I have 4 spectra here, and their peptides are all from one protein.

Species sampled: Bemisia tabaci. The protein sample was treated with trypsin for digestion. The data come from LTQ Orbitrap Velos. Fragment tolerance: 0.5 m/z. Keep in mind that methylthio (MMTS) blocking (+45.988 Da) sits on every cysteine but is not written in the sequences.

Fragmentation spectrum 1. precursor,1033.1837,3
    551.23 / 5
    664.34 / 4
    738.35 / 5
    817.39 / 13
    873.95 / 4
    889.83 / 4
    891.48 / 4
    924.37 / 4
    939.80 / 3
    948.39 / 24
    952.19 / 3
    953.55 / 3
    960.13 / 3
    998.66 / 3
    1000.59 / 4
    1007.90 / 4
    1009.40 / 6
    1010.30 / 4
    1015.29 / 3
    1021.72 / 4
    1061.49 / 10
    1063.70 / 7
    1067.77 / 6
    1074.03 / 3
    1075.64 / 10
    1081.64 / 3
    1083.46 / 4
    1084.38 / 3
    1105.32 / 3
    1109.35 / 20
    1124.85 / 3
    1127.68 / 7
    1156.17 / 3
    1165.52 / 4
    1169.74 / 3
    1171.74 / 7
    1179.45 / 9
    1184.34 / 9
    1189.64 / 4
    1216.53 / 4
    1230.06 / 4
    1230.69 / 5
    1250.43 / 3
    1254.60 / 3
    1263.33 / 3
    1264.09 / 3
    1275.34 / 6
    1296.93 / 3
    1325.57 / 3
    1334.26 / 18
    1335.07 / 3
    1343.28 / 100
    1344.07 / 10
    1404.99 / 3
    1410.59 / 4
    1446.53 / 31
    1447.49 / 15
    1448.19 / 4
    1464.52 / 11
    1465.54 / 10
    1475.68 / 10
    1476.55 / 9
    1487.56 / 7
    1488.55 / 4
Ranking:
* [-17.0265]-QVTTPEEIAQVATISANGDGAIGNLISDAMK - confident
Identified fragments: y(5) at 551.23 | y(6) at 664.34 | y(15)^2 at 738.35 | y(17)^2 at 817.39 | y(18)^2 at 873.95 | y(8) at 891.48 | y(9) at 948.39 | y(20)^2 at 960.13 | y(21)^2 at 1009.40 | y(10) at 1061.49 | b(22)^2 at 1075.64 | y(23)^2 at 1109.35 | y(24)^2 at 1165.52 | b(11) at 1179.45 | y(12) at 1189.64 | y(25)^2 at 1230.06 | y(27)-H2O^2 at 1334.26 | y(27)^2 at 1343.28 | b(29)^2 at 1410.59 | y(15) at 1475.68 | y(15) iso1 at 1476.55

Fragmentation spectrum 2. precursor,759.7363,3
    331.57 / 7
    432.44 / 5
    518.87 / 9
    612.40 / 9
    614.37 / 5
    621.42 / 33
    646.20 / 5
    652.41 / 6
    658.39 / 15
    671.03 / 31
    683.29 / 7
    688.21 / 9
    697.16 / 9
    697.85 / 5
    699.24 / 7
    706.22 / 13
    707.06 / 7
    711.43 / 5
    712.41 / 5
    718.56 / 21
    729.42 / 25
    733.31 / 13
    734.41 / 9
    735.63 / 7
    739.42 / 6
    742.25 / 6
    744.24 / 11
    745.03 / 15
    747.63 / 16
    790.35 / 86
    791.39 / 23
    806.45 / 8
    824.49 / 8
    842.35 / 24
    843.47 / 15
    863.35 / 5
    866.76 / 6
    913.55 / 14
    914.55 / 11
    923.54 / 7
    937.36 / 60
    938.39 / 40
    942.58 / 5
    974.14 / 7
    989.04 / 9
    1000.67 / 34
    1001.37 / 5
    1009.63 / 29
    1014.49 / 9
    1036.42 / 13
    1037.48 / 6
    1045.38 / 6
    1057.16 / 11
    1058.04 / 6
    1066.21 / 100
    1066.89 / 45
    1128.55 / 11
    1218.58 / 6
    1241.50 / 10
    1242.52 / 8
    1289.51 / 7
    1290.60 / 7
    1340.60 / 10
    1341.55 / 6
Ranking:
* STLQDLAIATGGLVFGDEGTAIK - confident
Identified fragments: y(4) at 432.44 | y(10)^2 at 518.87 | b(13)-H2O^2 at 612.40 | b(13)^2 at 621.42 | b(6) at 658.39 | b(14)^2 at 671.03 | b(7)-H2O at 711.43 | y(15)^2 at 718.56 | b(7) at 729.42 | y(7) at 733.31 | b(15)^2 at 744.24 | y(8) at 790.35 | y(8) iso1 at 791.39 | b(8)-H2O at 824.49 | b(8) at 842.35 | b(8) iso1 at 843.47 | b(9) at 913.55 | b(19)^2 at 923.54 | y(9) at 937.36 | y(9) iso1 at 938.39 | b(20)^2 at 974.14 | b(21)-H2O^2 at 1000.67 | b(21)^2 at 1009.63 | b(10) at 1014.49 | y(10) at 1036.42 | y(10) iso1 at 1037.48 | b(22)-H2O^2 at 1057.16 | b(22)^2 at 1066.21 | b(12) at 1128.55 | b(13) at 1241.50 | b(13) iso1 at 1242.52 | b(14) at 1340.60 | b(14) iso1 at 1341.55

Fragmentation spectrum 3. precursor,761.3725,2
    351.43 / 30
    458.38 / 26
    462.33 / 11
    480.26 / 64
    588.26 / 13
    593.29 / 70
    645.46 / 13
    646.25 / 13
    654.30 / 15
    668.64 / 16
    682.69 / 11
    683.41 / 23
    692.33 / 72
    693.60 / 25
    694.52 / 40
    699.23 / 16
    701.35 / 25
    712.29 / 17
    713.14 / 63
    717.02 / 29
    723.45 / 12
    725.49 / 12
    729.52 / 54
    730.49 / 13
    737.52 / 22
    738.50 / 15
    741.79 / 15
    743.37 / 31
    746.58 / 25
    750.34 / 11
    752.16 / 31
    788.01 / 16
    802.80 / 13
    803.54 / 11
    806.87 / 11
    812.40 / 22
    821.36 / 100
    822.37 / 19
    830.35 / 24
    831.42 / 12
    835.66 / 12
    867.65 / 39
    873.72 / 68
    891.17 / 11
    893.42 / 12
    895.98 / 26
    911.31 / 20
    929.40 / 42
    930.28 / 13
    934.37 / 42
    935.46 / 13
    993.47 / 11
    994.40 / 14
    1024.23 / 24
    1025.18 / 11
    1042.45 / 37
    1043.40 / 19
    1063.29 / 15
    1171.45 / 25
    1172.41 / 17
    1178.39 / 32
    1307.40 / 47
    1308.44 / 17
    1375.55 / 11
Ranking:
* TLEDELEVIEGM[+15.9949]K - confident
Identified fragments: y(4) at 480.26 | b(5) at 588.26 | y(5) at 593.29 | y(11)^2 at 654.30 | b(6)-H2O at 683.41 | y(6) at 692.33 | b(6) at 701.35 | precursor-H2O^2 at 752.16 | b(7)-H2O at 812.40 | y(7) at 821.36 | y(7) iso1 at 822.37 | b(7) at 830.35 | b(7) iso1 at 831.42 | b(8)-H2O at 911.31 | b(8) at 929.40 | b(8) iso1 at 930.28 | y(8) at 934.37 | y(8) iso1 at 935.46 | b(9) at 1042.45 | b(9) iso1 at 1043.40 | y(9) at 1063.29 | b(10) at 1171.45 | b(10) iso1 at 1172.41 | y(10) at 1178.39 | y(11) at 1307.40 | y(11) iso1 at 1308.44 | b(12) at 1375.55

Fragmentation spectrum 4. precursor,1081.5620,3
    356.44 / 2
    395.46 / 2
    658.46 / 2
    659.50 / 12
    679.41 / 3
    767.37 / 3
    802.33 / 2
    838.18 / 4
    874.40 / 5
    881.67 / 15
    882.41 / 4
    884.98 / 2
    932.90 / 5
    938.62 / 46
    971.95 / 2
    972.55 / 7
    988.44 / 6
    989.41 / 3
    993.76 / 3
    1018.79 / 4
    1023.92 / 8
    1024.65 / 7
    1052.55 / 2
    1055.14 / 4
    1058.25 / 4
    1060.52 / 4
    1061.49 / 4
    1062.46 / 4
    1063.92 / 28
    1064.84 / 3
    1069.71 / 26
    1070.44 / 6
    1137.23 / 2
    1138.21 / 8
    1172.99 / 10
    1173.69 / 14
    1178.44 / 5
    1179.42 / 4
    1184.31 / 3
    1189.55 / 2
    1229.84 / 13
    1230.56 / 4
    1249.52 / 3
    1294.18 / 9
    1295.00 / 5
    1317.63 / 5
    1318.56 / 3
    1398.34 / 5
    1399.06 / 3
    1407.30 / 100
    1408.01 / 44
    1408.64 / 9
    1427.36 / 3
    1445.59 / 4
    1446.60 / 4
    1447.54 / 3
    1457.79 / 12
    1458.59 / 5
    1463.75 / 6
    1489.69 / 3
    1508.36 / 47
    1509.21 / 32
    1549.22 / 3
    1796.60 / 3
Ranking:
* QVTTPEEIAQVATISANGDGAIGNLISDAMKK - confident
Identified fragments: y(13)^2 or y(20)^3 at 659.50 | y(6) at 679.41 | b(7)-H2O at 767.37 | y(16)^2 at 802.33 | y(17)^2 at 838.18 | y(18)^2 at 881.67 | y(20)^2 at 988.44 | a(10) at 1069.71 | y(24)^2 at 1172.99 | y(11) at 1189.55 | y(25)^2 at 1229.84 | y(26)^2 at 1294.18 | y(13) at 1317.63 | y(13) iso1 at 1318.56 | y(28)^2 at 1407.30 | y(29)^2 at 1457.79 | b(14)-H2O at 1463.75 | y(15) at 1489.69 | y(30)^2 at 1508.36

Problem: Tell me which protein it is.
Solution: Heat shock protein 60 (BEMITA_LOCUS8461, A0A7S5HG04).

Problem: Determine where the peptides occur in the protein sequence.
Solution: QVTTPEEIAQVATISANGDGAIGNLISDAMK (159-189), QVTTPEEIAQVATISANGDGAIGNLISDAMKK (159-190), TLEDELEVIEGMK (204-216), STLQDLAIATGGLVFGDEGTAIK (309-331).

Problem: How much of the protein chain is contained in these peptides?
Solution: covered=68; length=576 residues; coverage=12%